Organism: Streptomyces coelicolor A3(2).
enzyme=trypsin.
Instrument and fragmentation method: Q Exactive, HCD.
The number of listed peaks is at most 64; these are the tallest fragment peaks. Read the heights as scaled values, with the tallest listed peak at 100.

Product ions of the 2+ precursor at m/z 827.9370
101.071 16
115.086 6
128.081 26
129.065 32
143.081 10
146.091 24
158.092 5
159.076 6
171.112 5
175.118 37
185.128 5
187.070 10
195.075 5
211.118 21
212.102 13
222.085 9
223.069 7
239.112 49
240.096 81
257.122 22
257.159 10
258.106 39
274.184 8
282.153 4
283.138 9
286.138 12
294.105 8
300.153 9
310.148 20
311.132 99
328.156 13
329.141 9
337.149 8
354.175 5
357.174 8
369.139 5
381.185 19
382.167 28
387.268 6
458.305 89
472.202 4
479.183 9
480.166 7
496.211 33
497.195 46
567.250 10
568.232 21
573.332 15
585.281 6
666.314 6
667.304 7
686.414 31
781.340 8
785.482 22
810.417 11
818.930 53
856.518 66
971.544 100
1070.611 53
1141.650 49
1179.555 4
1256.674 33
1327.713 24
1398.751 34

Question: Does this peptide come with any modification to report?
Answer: No, nothing to report.

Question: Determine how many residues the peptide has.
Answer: It contains 16 residues.

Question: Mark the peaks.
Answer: [(101.071, "a1"), (115.086, "internal AA-CO"), (143.081, "internal AA"), (158.092, "y1-NH3"), (159.076, "internal AD-CO"), (171.112, "internal AV"), (175.118, "y1"), (185.128, "internal AL"), (187.070, "internal AD"), (239.112, "b2-H2O"), (240.096, "b2-NH3"), (257.122, "b2"), (257.159, "y2-NH3"), (258.106, "internal AAD"), (274.184, "y2"), (286.138, "internal DAV"), (300.153, "internal LDA"), (310.148, "b3-H2O"), (311.132, "b3-NH3"), (328.156, "b3"), (329.141, "internal AADA"), (357.174, "internal ADAV"), (381.185, "b4-H2O"), (382.167, "b4-NH3"), (387.268, "y3"), (458.305, "y4"), (496.211, "b5-H2O"), (497.195, "b5-NH3"), (567.250, "b6-H2O"), (568.232, "b6-NH3"), (573.332, "y5"), (666.314, "b7-H2O"), (667.304, "b7-NH3"), (686.414, "y6"), (781.340, "b8-H2O"), (785.482, "y7"), (818.930, "precursor-H2O^2"), (856.518, "y8"), (971.544, "y9"), (1070.611, "y10"), (1141.650, "y11"), (1179.555, "b12-H2O"), (1256.674, "y12"), (1327.713, "y13"), (1398.751, "y14")]

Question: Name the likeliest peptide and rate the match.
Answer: QQAADAVDAVLDALVR [confident, 99%]

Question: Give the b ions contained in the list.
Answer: b2 and b3.